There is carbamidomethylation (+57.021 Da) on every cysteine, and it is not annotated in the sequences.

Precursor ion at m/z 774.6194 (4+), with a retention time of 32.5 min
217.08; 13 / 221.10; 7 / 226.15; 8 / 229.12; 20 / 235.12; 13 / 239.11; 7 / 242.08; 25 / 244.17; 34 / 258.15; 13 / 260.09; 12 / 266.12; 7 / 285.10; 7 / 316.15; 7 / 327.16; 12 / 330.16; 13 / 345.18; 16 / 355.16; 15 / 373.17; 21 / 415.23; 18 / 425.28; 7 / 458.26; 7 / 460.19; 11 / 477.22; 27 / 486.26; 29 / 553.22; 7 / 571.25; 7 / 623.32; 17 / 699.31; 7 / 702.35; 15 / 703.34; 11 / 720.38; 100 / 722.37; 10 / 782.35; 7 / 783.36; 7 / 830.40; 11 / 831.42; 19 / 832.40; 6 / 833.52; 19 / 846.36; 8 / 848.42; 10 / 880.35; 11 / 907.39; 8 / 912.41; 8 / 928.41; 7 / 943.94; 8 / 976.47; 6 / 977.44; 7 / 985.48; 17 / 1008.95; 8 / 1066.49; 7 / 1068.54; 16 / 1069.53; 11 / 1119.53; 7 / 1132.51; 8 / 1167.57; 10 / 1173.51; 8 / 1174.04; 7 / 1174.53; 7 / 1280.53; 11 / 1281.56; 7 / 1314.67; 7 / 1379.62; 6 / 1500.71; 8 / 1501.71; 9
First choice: TVLDSGISELM[Oxidation]THMWFVM[Oxidation]HQPHAGNPK
Confidence: low, 45%
Other contenders: TVLDSGISELMTHM[Oxidation]WFVM[Oxidation]HQPHAGNPK [low, 40%]
Organism: Mus musculus | Observed mass: 3094.448 Da
Peak assignments under the best match:
720.38  y7+
244.17  y2+
486.26  y5+
242.08  internal DSG-H2O
831.42  y8-NH3+
415.23  y4+
985.48  y9+
623.32  y6+
235.12  y5-NH3++
330.16  internal ISE
260.09  internal DSG
703.34  y7-NH3+
848.42  y8+
1132.51  y10+
226.15  y2-H2O+
316.15  internal LDS
266.12  internal HAG

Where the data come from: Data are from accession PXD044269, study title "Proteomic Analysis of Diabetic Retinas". This sample is of Mus musculus origin. The sample: strain: C57BL/6J; material: retina; extract: global proteome (no glycan enrichment). The proteins had been digested by trypsin. These are HCD spectra acquired on LTQ Orbitrap Velos.